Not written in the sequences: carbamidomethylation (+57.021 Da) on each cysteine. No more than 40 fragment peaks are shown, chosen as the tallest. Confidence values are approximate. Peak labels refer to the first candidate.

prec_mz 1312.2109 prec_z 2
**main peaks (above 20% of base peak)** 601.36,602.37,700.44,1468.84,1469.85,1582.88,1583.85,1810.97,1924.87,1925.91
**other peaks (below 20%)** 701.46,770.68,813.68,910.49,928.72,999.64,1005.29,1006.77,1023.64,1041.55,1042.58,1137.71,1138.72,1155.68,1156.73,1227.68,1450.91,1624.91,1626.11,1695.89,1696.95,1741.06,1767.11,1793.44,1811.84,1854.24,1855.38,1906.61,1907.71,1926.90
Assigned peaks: 1468.84 [y_13], 601.36 [y_5], 1582.88 [y_14], 1469.85 [y_13 M+1], 1925.91 [y_18 M+1], 700.44 [y_6], 1924.87 [y_18], 1583.85 [y_14 M+1], 602.37 [y_5 M+1], 1810.97 [b_18], 1695.89 [y_15], 999.64 [y_8], 910.49 [b_10-H2O], 813.68 [y_7], 1155.68 [b_12], 1023.64 [b_11-H2O], 1624.91 [b_17], 1696.95 [y_15 M+1], 701.46 [y_6 M+1], 1041.55 [b_11], 1767.11 [y_16], 1811.84 [b_18 M+1], 1450.91 [y_13-H2O], 1156.73 [b_12 M+1], 1042.58 [b_11 M+1], 1227.68 [y_10], 928.72 [b_10], 770.68 [b_8], 1137.71 [b_12-H2O]
Ranking: {"ALSVLSQASALNPGSDLWIVPDLEK": 0.90}
Mods: none
Theoretical neutral mass: 2622.3905 Da
Bonds covered: 11 of 24
Neutral mass: 2622.407 Da

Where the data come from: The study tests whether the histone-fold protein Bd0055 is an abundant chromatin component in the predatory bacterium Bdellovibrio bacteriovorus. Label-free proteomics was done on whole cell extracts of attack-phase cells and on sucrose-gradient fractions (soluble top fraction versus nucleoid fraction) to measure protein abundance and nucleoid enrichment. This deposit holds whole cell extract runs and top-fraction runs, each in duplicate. Sample details: organism: Bdellovibrio bacteriovorus; material: cells; extract: sucrose gradient top fraction (soluble cytosolic proteins); method: LTQ Orbitrap Velos, CID, 120 min stepped gradient. Peptides were generated by digestion with trypsin. Method used for fragmentation: CID. Expect fragment mass errors of up to 0.5 m/z.